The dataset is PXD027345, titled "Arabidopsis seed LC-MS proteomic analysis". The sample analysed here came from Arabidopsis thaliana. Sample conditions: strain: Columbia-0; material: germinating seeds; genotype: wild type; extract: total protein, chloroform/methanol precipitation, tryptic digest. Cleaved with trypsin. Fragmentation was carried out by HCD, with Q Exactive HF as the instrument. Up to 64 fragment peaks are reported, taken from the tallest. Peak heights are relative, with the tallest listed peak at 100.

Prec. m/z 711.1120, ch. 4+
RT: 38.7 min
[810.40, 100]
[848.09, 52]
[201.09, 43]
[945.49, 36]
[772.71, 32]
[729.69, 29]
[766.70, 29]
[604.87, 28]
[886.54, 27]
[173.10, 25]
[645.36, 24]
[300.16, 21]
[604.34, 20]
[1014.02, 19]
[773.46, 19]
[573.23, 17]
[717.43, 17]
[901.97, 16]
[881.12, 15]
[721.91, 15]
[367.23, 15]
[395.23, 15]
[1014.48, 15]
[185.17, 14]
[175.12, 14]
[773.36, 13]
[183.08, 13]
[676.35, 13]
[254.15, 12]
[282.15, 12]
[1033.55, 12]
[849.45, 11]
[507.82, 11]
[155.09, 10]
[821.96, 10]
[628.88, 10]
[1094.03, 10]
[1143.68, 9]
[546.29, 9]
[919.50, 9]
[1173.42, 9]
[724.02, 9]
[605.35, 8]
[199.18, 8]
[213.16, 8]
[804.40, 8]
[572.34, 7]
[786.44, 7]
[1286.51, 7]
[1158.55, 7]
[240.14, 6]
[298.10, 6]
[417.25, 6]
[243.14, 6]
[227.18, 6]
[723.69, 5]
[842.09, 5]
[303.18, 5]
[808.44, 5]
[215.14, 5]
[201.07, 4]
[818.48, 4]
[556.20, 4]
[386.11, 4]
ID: EAVILEC[+57.0215]HSC[+57.0215]AEGEIEKLKVEIER
Probability: 99%
Modifications: carbamidomethylation on C7 and carbamidomethylation on C10; Matched intensity: 55%; Cleavages seen: 19 of 23; Precursor neutral mass: 2840.419 Da; Residues the ladder does not order: E1-A2, G13-E14, I22-R24
Matched peaks: 810.40: y20 3+ | 848.09: y21 3+ | 945.49: y16 2+ | 772.71: y19 3+ | 729.69: y18 3+ | 886.54: y7 | 645.36: y5 | 300.16: b3 | 1014.02: y17 2+ | 773.46: y6 | 901.97: y15 2+ | 881.12: y22 3+ | 721.91: y12 2+ | 395.23: b4-H2O | 676.35: y17 3+ | 282.15: b3-H2O | 507.82: y8 2+ | 821.96: y14 2+ | 628.88: y10 2+ | 1094.03: y18 2+ | 1143.68: y9 | 546.29: y4 | 572.34: y9 2+ | 786.44: y13 2+ | 1158.55: y19 2+ | 298.10: int(C[+57.0215]H) | 417.25: y3